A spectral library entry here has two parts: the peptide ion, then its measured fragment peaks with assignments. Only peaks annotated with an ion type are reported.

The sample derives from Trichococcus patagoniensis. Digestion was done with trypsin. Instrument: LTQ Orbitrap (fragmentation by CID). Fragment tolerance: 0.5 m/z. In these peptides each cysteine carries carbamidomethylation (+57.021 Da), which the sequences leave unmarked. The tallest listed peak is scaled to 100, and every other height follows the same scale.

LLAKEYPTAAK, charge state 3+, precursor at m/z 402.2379
198.91 9 a2
226.81 17 b2
244.16 5 y5++
359.60 4 b6++
480.83 77 y9-H2O++
487.27 8 y5
489.82 100 y9++
537.36 21 y10-H2O++ or b5-H2O
546.18 24 y10++
718.28 6 b6
761.29 2 y7-H2O
779.26 5 y7
Confidence: confident

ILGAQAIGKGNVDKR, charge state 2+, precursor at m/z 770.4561
303.19 41 y2
466.13 4 b5-NH3
526.12 4 a6
537.13 3 b6-NH3
554.02 13 b6
631.28 2 y5
649.31 2 b7-H2O
657.20 12 y13++
667.16 9 b7
668.22 2 b7 isotope
688.31 23 y6
689.17 4 y6 isotope
706.26 4 b8-H2O
724.22 2 b8
761.31 16 p-H2O++
816.32 5 y7
817.44 2 y7 isotope
852.18 9 b9
873.44 36 y8
874.55 6 y8 isotope
909.58 2 b10
986.54 16 y9
987.60 3 y9 isotope
1057.54 14 y10
1058.49 3 y10 isotope
1167.50 2 y11-H2O
1237.50 100 b13
1238.63 27 b13 isotope
1313.54 4 y13
1365.55 17 b14
1366.67 6 b14 isotope
Confidence: confident

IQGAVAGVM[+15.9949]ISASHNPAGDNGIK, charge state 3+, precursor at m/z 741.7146
540.25 4 b6
585.87 10 y18+++
590.81 5 y12++
842.59 35 y17++
877.82 69 y18++
897.23 5 b19++
927.49 52 y19++
963.04 10 y20++
991.91 100 y21++
1039.03 8 b22++
1055.57 5 y22++
Confidence: confident